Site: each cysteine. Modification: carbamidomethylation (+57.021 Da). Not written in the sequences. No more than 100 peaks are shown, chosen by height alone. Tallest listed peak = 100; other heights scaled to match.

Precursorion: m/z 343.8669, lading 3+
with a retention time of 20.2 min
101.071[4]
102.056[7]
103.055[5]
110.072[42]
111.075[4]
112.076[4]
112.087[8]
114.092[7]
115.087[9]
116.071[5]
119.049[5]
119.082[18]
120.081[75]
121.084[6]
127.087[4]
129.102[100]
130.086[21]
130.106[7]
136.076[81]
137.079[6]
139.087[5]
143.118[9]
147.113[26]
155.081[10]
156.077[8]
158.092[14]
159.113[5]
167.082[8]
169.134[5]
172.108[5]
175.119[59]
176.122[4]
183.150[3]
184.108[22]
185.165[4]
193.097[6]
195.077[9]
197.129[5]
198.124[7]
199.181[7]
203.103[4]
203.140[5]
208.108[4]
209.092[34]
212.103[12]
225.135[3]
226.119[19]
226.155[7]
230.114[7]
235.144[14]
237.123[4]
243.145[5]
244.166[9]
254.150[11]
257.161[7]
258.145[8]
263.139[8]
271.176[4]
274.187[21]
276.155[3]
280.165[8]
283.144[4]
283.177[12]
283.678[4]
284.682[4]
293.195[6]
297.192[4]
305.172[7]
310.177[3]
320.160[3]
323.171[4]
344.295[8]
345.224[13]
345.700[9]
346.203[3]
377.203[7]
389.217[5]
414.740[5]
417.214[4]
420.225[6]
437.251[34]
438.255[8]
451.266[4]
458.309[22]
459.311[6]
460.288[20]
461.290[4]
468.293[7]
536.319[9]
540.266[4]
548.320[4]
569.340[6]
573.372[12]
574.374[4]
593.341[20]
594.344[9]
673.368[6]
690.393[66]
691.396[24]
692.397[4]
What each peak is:
immonium Y	136.076
y6	690.393
y1	175.119
b4	437.251
y6 iso1	691.396
a2	184.108
y2	274.187
b6	593.341
y1-NH3	158.092
b2	212.103
int KPG	283.177
int PGV	254.150
b2-NH3	195.077
y4	536.319
y6^2	345.700
b6 iso1	594.344
b4 iso1	438.255
immonium R-NH3	112.087
y2-NH3	257.161
y6-NH3	673.368
b4-NH3	420.225
immonium Y iso1	137.079
int PGVY	417.214
y1 iso1	176.122
b3-NH3	323.171
y6 iso2	692.397
int GVY	320.160
y6^2 iso1	346.203
Best match: PNKPGVYVR
Match probability: 0.99
PTMs: none
Formula: C47H76N14O12
Precursor mass error: +2.1 ppm
Share of listed intensity explained: 39%
Cleavages seen: 7 of 8
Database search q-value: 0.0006
Species: Equus caballus
Neutral mass: 1028.579 Da
Residues whose order the peaks leave open: P1-N2

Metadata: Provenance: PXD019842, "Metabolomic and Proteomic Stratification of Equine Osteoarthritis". Sample species: Equus caballus. Recorded for this sample: material: synovial fluid; extract: ProteoMiner depleted. For digestion, trypsin was used. The experiment used Q Exactive as its mass spectrometer.